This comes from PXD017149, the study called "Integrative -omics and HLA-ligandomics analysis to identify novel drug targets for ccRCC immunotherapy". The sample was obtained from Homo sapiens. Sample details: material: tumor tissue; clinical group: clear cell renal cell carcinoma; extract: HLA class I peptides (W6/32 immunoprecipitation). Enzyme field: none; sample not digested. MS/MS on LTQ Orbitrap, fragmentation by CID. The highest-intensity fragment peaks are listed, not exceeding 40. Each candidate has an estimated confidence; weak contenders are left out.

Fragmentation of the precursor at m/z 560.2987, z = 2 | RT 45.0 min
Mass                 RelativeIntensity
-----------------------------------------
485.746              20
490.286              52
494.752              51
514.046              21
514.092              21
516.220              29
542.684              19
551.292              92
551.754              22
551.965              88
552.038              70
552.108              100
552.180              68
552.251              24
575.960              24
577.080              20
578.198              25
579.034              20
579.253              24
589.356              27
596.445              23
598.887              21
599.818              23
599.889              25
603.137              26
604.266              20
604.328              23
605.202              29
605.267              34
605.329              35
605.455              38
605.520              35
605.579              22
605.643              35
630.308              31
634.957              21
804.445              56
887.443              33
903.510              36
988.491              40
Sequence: SEVSQVKETL
Confidence: 99%
Mods: none | Molecular formula: C47H82N12O19 | Monoisotopic mass: 1118.5819 Da | Bonds covered: 6 of 9 | Measured neutral mass: 1118.583 Da
Identified fragments: b9-H2O++ (485.75) | y4 (490.29) | b9++ (494.75) | prec-H2O++ (551.29) | y5 (589.36) | b6 (630.31) | y7 (804.45) | b8 (887.44) | y8 (903.51) | b9 (988.49)